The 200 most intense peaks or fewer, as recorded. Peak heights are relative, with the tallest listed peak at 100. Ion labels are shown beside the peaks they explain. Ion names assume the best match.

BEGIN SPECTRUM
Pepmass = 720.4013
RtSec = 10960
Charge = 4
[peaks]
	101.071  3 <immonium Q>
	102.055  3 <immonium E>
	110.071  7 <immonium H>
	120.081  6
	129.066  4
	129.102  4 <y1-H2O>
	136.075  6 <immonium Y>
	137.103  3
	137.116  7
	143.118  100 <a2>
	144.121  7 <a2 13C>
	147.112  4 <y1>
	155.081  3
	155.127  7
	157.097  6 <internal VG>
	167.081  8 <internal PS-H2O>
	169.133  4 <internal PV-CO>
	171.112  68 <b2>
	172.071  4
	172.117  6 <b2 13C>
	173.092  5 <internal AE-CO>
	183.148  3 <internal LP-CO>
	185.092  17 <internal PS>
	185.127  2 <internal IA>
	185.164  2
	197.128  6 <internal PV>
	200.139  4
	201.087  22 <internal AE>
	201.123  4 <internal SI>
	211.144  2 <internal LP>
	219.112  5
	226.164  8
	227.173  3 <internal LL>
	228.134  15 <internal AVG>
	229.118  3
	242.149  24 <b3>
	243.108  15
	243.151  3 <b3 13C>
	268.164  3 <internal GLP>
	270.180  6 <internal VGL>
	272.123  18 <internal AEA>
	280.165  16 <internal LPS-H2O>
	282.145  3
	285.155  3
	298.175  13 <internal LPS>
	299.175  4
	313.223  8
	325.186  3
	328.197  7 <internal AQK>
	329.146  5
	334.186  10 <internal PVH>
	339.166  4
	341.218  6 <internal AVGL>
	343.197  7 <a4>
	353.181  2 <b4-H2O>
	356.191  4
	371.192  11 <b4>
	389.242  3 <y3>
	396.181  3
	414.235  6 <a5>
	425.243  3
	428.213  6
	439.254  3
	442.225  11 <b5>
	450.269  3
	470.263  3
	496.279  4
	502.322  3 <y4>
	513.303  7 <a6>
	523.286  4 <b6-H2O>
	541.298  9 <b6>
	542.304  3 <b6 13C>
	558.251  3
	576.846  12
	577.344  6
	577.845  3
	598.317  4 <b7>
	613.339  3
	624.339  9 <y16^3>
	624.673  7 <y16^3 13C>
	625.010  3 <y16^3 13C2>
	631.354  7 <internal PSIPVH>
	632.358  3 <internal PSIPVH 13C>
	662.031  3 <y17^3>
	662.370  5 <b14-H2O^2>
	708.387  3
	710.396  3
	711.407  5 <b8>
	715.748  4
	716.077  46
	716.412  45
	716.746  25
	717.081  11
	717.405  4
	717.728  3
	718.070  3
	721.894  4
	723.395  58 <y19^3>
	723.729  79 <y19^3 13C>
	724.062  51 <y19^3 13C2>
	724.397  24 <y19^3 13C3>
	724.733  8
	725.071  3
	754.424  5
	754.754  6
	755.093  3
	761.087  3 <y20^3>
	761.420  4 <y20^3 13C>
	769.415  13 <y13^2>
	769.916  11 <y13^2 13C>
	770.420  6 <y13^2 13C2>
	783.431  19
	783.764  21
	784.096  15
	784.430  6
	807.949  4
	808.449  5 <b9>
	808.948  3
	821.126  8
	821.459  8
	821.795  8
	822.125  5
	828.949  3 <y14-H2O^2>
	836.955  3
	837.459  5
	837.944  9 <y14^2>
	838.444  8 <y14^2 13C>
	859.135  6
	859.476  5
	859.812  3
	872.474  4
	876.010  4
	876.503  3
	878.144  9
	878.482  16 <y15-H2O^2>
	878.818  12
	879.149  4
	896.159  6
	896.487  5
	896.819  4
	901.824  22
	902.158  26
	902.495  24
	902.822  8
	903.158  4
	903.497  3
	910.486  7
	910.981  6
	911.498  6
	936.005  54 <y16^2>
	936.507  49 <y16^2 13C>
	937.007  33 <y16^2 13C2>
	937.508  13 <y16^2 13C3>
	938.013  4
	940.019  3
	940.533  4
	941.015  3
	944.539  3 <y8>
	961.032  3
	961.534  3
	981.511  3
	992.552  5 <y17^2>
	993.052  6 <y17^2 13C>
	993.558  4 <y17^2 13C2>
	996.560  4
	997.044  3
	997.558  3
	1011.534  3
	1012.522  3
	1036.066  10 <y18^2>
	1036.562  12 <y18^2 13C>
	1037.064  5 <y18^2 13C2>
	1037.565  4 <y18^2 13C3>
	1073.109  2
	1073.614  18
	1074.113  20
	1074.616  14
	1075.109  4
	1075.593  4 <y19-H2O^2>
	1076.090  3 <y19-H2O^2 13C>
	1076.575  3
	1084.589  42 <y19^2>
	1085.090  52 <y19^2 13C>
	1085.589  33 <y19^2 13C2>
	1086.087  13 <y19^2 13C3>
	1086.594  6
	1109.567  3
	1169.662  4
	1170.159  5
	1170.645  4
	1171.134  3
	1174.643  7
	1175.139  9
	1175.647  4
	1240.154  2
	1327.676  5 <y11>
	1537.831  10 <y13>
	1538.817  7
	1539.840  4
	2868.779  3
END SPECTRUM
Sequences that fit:
  GIAEAVGLPSIPVHPIGYYDAQKLLEK	firm
Formula: C134H212N32O38; Error: +4.2 ppm; Explained intensity: 60%; Bonds covered: 17 of 26; Source protein: Glutamate carboxypeptidase 2 (FOLH1, Q04609); Protein positions: 282-308; Protein's organism: Homo sapiens; Precursor neutral mass: 2877.576 Da; Order not fixed by the main ion series: G1-I2, P12-V13, P15-I16, G17-Y19, D20-K23, L25-E26

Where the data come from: The sample is from Homo sapiens. Conditions of this sample: material: prostate tissue (FFPE radical prostatectomy); extract: whole cell protein extract, SAX fractionated; method: Super-SILAC spike-in reference, Q Exactive. The proteins had been digested by trypsin. Fragmented using HCD.